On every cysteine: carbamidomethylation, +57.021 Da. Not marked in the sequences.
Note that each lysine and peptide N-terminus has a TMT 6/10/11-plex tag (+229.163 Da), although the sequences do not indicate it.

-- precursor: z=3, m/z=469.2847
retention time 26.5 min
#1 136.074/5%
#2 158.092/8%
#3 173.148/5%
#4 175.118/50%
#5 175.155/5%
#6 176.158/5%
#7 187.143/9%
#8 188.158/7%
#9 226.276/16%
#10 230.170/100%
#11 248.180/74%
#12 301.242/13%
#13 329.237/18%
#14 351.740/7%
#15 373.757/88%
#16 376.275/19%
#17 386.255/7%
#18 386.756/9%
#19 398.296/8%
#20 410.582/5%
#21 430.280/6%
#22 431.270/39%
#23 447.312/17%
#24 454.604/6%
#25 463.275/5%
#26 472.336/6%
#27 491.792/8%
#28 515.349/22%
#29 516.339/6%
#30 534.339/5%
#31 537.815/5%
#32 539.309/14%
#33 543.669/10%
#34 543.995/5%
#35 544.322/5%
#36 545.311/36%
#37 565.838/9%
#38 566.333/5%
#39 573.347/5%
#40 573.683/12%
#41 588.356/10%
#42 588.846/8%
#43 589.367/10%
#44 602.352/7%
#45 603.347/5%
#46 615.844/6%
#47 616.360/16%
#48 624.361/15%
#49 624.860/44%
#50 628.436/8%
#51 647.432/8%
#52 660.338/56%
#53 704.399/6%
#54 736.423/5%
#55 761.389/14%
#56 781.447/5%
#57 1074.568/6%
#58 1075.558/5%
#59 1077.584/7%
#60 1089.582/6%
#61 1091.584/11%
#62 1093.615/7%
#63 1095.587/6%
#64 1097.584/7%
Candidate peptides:
* VTDDTLKR (confidence 0.99)
Modifications: only the fixed ones; Elemental formula: C55[13C]8H110N14[15N]2O19; Monoisotopic mass: 1404.8342 Da; Mass error: -1.4 ppm; Bond coverage: 6 of 7; From protein: Twinkle mtDNA helicase (TWNK, Q96RR1); Protein positions: 185-192; Protein's organism: Homo sapiens; Neutral mass: 1404.832 Da; Order taken from the database: L6-K7
Identified fragments: y1-NH3 = 158.092 | y1 = 175.118 | tag ion = 230.170 | a1 = 301.242 | b1 = 329.237 | y4++ = 373.757 | b2 = 430.280 | y5++ = 431.270 | y2-NH3 = 515.349 | y7++ = 539.309 | b3 = 545.311 | y3-NH3 = 628.436 | b4 = 660.338 | b5 = 761.389

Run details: Sample: Homo sapiens. Experimental condition: strain: SaOS-2; material: osteosarcoma cells; tmt mix: MST4 overexpression and empty vector control, three replicates each. Enzymatic digestion was performed using trypsin. Fragmentation was carried out by HCD, with Orbitrap Fusion as the instrument.